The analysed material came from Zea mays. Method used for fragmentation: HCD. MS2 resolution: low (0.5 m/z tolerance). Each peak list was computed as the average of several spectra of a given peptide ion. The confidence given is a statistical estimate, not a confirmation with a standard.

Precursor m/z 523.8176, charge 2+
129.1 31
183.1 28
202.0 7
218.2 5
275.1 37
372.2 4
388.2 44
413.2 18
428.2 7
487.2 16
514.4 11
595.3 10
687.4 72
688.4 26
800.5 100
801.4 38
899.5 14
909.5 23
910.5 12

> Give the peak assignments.
275.1: y2
388.2: y3
487.2: y4
687.4: y6
800.5: y7
899.5: y8
129.1: y1-H2O
688.4: y6 iso1
801.4: y7 iso1

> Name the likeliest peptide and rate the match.
M(ox)VLLSVLQK - 99%

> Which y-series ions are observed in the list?
y2, y3, y4, y6, y7 and y8.

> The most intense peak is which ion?
m/z 800.5: y7, the last 7 residues (LLSVLQK), charge 1+.

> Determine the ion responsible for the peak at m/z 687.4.
The annotation at m/z 687.4 is y6, which stands for the last 6 residues (LSVLQK), charge 1+.